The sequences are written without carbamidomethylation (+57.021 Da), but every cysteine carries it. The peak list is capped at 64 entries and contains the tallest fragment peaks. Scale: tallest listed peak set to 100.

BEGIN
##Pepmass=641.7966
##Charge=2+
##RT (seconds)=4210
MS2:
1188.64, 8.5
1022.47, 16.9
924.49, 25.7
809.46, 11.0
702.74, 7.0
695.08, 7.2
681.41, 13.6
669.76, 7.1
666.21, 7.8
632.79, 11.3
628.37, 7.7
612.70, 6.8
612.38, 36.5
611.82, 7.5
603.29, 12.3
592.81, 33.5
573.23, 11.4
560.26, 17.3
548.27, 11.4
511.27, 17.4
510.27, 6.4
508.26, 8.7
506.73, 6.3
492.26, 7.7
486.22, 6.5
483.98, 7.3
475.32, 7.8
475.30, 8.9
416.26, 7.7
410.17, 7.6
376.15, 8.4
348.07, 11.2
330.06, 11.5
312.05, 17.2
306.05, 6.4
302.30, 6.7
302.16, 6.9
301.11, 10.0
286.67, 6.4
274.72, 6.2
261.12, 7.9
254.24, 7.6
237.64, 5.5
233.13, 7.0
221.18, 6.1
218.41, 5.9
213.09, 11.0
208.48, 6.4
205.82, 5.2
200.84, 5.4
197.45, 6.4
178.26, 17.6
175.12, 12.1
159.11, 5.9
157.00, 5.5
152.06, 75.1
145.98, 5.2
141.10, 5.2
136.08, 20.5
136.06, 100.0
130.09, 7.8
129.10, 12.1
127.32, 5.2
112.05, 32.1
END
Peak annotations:
m/z 136.08: imm Y
m/z 175.12: y(1)+
m/z 233.13: a(2)+
m/z 261.12: b(2)+
m/z 376.15: b(3)+
m/z 416.26: y(3)+
m/z 511.27: y(9)-H3PO4++
m/z 560.26: y(9)++
m/z 573.23: b(5)-H3PO4+
m/z 592.81: precursor-H3PO4++
m/z 612.38: y(5)+
m/z 632.79: precursor-H2O++
m/z 681.41: y(6)-H3PO4+
m/z 809.46: y(7)-H3PO4+
m/z 924.49: y(8)-H3PO4+
m/z 1022.47: y(8)+
Suggested sequence: YPDQS(+79.97)PVLQR
Confidence: 99%
Formula: C53H84N15O20P; Monoisotopic mass: 1281.5755 Da; Precursor mass error: +2.5 ppm; Share of listed intensity explained: 31%; Backbone bonds with an ion: 6 of 9; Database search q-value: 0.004; Protein match: Receptor-interacting serine/threonine-protein kinase 1 (Ripk1, Q60855); Residues: 309-318; Protein's organism: Mus musculus; Neutral mass: 1281.579 Da; Order not shown by the fragments: Q4-S5, P6-V7, L8-Q9

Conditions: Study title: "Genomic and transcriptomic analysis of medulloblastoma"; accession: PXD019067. Sample origin: Mus musculus. Conditions of this sample: material: cerebellar neural progenitor cells (primary culture); extract: phosphopeptides. Digest: trypsin. Instrument of acquisition: LTQ Orbitrap Elite.